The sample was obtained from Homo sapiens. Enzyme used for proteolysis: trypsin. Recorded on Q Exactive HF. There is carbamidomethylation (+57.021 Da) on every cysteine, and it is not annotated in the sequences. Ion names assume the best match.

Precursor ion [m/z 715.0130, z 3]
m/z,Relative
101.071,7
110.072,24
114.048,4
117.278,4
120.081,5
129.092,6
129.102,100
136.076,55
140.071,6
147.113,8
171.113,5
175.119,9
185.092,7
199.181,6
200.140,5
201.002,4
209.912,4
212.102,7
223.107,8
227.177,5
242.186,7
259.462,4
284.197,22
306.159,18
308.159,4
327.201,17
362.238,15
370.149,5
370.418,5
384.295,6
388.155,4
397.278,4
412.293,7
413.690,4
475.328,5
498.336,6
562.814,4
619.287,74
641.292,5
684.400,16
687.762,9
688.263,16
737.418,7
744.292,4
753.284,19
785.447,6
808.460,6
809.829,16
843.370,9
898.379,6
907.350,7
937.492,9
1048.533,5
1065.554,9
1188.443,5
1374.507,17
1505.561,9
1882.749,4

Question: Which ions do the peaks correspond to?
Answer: 175.119 (y_1), 306.159 (y_2), 619.287 (y_5), 843.370 (y_7), 1188.443 (y_10), 1374.507 (y_12), 687.762 (y_12++), 1505.561 (y_13), 753.284 (y_13++), 809.829 (y_14++), 242.186 (b_2), 412.293 (b_4), 744.292 (y_13-H2O++), 384.295 (a_4), 284.197 (int. GII), 397.278 (int. GIII), 110.072 (imm(H)), 688.263 (y_12++ isotope)

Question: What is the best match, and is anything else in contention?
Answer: LKGIIIMGEDDDSHPSEMR (99%)

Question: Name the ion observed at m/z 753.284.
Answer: Identity of m/z 753.284: y_13++ - the last 13 residues (MGEDDDSHPSEMR), charge 2+.

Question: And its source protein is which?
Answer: PITH domain-containing protein 1 (PITHD1, Q9GZP4), residues 88 to 106.

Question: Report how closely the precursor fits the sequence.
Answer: We calculate m/z 715.0101, so the error is +4.0 ppm.

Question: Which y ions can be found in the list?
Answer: y1, y2, y5, y7, y10, y12, y13 and y14.